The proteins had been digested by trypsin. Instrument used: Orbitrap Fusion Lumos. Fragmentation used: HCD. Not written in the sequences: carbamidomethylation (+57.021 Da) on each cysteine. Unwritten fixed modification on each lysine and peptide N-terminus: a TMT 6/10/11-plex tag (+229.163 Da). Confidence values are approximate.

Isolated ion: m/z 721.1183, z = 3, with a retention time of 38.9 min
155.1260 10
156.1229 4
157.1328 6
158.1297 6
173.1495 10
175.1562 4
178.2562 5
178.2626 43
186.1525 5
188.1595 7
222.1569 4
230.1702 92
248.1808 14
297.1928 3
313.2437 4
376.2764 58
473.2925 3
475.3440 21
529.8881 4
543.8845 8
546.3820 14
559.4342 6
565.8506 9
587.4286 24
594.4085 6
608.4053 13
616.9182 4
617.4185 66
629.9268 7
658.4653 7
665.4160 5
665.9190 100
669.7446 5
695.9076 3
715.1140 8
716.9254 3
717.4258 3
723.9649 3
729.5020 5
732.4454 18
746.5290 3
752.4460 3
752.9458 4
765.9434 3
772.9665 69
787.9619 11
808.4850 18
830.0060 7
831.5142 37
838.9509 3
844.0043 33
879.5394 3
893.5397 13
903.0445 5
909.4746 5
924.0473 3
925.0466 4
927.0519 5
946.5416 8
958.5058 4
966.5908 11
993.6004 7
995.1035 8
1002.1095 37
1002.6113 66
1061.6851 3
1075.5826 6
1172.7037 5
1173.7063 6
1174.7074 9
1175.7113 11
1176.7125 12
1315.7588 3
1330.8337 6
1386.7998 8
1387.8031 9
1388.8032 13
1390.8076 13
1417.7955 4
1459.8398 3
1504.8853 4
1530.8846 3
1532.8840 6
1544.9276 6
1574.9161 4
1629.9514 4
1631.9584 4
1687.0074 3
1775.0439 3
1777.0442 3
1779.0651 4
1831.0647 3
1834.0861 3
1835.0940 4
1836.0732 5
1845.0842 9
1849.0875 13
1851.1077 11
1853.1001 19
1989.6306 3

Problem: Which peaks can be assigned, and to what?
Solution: {"230.17": "tag ion", "376.28": "y1", "475.34": "y2", "543.88": "b4++", "546.38": "y3", "559.43": "a1", "587.43": "b1", "608.41": "b5++", "617.42": "y4", "658.47": "b2", "665.92": "b6++", "715.11": "precursor-H2O+++", "716.93": "y9++", "717.43": "y9++ 13C", "729.50": "b3", "732.45": "y5", "752.45": "y10++", "752.95": "y10++ 13C", "772.97": "b8++", "787.96": "y11++", "808.49": "b9++", "831.51": "y6", "844.00": "b10++", "893.54": "b11++", "946.54": "y7", "1075.58": "y8", "1330.83": "b6", "1544.93": "b8", "1574.92": "y11", "1687.01": "b10"}

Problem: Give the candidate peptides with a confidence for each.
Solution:
1. KAAKEDVDAAVK 99%

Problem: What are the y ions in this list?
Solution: y1, y2, y3, y4, y5, y6, y7, y8, y9, y10 and y11.

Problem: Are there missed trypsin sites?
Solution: Yes; the enzyme missed 2, after K1 and K4.